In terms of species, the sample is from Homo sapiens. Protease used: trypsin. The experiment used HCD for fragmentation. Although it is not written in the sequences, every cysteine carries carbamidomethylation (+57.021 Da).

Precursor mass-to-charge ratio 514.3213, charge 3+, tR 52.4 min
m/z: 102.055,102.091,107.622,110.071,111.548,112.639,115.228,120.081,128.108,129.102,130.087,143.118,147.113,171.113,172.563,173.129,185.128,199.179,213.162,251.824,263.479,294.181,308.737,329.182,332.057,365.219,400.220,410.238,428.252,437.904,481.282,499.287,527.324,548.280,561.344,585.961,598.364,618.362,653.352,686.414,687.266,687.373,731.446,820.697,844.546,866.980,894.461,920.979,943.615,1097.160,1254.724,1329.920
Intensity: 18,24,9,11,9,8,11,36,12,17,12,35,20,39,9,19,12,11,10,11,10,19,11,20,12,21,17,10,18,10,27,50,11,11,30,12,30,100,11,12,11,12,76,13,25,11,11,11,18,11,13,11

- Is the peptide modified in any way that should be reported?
  No, nothing to report.

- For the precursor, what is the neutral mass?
  1539.942 Da, calculated as (m/z − 1.00728) × 3.

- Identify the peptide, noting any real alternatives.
  VAVASAVVLLGPVAFK (prob. 99%)

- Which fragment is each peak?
  y1 147.11
y2 294.18
y3 365.22
y5 561.34
y6 618.36
y7 731.45
b2 171.11
b5 428.25
b6 499.29
y1-H2O 129.10
y1-NH3 130.09
b5-H2O 410.24
b6-H2O 481.28
a2 143.12
int(VL) 213.16
int(AVAS) 329.18
immonium F 120.08